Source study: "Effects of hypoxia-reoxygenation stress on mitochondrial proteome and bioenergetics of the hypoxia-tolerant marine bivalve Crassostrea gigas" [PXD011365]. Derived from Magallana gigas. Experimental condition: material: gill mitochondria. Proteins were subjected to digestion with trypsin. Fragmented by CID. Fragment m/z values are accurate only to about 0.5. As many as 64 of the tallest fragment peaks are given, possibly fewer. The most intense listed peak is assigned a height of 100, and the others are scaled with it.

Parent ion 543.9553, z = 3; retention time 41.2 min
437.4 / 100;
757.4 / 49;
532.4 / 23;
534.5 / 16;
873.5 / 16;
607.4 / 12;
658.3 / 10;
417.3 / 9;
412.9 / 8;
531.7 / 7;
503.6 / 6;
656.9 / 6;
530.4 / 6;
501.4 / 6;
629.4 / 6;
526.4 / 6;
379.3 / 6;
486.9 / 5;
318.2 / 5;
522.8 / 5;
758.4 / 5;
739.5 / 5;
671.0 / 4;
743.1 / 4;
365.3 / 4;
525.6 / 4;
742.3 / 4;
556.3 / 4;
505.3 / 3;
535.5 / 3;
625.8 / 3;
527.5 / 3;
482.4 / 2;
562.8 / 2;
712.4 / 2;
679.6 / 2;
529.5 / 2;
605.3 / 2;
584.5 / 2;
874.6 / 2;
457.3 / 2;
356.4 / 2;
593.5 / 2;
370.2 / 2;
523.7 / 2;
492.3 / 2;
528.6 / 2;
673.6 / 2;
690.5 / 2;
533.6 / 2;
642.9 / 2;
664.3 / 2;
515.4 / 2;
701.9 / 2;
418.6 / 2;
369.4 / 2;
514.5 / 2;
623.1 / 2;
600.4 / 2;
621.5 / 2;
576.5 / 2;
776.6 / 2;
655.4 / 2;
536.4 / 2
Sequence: VKDADEVPM(+15.99)VLVGNK (99%)
Mods: oxidation on M9 | Error: -0.2 ppm | Share of listed intensity explained: 57% | Bond coverage: 6 of 14 | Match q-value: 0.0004
Identified fragments:
318.2: y(3) +GNK
417.3: y(4) +V
530.4: y(5) +L
629.4: y(6) +V
873.5: y(8) +PM(+15.99)
437.4: y(8)++
486.9: y(9)++ +V
658.3: b(6)
757.4: b(7) +V
379.3: b(7)++
607.4: b(11)++
656.9: b(12)++ +V
758.4: b(7) iso1
874.6: y(8) iso1